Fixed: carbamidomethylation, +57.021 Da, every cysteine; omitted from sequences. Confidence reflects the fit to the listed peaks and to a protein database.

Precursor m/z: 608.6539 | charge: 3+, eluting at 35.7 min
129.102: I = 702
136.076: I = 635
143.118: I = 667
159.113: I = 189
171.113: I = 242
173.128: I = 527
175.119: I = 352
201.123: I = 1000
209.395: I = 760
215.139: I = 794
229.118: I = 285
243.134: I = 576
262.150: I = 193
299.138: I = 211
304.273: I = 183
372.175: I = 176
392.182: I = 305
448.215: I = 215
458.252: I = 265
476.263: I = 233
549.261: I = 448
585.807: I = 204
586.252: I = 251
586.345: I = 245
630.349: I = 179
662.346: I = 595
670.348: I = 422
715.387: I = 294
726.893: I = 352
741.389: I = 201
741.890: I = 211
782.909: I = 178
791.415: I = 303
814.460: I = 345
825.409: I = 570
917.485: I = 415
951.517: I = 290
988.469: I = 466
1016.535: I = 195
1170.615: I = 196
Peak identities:
175.119 y(1)
458.252 y(3)
586.345 y(4)
715.387 y(5)
814.460 y(6)
951.517 y(7)
476.263 y(7)^2+
670.348 y(11)^2+
726.893 y(12)^2+
791.415 y(13)^2+
243.134 b(2)
372.175 b(3)
825.409 b(14)^2+
782.909 y(13)-17^2+
215.139 a(2)
Proposed sequence: LEELGLSMHVEKPWR
Match confidence: 0.99
Mods: none; Formula: C82H130N22O23S; Theoretical neutral mass: 1822.9400 Da; Precursor error: -0.1 ppm; Bond coverage: 9 of 14; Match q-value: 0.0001; Protein's organism: Toxoplasma gondii; Precursor neutral mass: 1822.940 Da; Order not fixed by the main ion series: L1-E2, G5-M8, P13-W14
Probably mixed in: DIYYITGESR (2+), giving b(2) 229.118, y(2) 262.150, b(3) 392.182, y(4) 448.215, y(5) 549.261, y(6) 662.346, y(8) 988.469

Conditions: Species of origin: Toxoplasma gondii GT1. Recorded for this sample: material: tachyzoites. The proteins underwent trypsin digestion. Mass spectrometer: Q Exactive.